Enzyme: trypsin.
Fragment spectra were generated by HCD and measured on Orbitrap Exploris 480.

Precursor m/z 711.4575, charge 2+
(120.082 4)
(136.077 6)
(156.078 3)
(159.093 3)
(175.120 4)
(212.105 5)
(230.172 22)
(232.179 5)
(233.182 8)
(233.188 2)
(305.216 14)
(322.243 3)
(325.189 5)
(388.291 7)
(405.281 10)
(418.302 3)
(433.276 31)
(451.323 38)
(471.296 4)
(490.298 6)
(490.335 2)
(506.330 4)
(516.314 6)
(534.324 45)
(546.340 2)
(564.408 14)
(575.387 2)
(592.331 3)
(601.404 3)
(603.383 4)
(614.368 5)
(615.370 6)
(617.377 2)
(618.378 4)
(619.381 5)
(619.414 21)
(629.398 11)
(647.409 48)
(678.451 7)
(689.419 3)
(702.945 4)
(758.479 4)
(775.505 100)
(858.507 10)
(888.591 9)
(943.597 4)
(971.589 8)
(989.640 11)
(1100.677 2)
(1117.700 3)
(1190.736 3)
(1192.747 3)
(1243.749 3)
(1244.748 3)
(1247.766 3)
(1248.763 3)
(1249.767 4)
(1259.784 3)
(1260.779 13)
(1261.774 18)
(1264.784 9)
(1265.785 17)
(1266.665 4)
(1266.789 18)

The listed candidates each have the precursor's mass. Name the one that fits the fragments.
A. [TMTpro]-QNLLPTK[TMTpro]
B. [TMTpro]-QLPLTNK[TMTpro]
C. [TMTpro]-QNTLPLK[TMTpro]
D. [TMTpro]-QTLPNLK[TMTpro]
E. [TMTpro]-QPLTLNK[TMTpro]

Answer: D

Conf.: almost certain
Peaks accounted for: 212.105 internal-PN, 305.216 cleaved tag, 325.189 internal-LPN, 405.281 a1, 433.276 b1, 451.323 y1, 506.330 a2, 516.314 b2-H2O, 534.324 b2, 564.408 y2, 619.414 a3, 629.398 b3-H2O, 647.409 b3, 678.451 y3, 702.945 parent-NH3²⁺, 758.479 y4-NH3, 775.505 y4, 858.507 b5, 888.591 y5, 943.597 a6, 971.589 b6, 989.640 y6